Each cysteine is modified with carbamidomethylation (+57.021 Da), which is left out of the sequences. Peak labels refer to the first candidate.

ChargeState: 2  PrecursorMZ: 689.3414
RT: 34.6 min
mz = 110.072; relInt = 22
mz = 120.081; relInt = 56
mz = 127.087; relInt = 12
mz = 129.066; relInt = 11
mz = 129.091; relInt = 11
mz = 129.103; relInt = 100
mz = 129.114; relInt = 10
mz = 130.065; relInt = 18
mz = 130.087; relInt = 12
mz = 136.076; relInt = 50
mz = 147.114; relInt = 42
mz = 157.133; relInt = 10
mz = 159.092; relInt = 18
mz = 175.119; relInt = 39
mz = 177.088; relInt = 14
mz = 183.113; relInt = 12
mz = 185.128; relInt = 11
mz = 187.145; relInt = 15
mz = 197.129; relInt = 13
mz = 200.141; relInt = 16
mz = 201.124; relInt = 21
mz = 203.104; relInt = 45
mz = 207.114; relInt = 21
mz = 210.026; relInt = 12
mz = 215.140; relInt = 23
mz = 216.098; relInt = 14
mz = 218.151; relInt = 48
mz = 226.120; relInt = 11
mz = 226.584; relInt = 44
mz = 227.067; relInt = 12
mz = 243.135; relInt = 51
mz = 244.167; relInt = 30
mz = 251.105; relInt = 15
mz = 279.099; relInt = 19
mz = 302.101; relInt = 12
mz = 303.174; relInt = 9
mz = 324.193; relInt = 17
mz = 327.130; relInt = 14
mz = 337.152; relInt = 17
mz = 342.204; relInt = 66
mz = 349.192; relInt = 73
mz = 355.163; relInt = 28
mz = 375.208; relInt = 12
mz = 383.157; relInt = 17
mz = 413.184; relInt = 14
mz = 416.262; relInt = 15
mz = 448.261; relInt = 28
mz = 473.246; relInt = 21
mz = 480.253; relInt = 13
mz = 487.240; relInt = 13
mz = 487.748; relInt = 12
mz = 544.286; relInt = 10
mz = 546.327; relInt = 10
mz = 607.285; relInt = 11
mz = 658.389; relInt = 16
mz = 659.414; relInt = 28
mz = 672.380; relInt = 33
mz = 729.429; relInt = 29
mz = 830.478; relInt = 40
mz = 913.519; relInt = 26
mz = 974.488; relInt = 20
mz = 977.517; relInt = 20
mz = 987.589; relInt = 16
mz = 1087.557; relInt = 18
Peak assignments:
  175.119 y1 +R
  303.174 y2 +Q
  416.262 y3 +L
  658.389 y5 +EL
  729.429 y6 +A
  830.478 y7 +T
  977.517 y8 +M(ox)
  302.101 b3 +EDG
  913.519 y8-CH4SO
  480.253 y8-H2O(2+)
  227.067 b2-H2O
  383.157 b4-H2O
  129.114 imm. R
Possible peptides: {"EDGVM(ox)TAELLQR": 0.90}
Mods: oxidation on M5; Precursor mass error: +5.6 ppm; Share of listed intensity explained: 17%

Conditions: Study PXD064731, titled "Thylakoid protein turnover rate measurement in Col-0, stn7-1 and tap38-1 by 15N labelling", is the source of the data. Sample species: Arabidopsis thaliana. The sample: strain: Col-0; genotype: wild type; treatment: 15N metabolic labelling. Protease: trypsin. Instrument: Orbitrap Exploris 240 (fragmentation by HCD).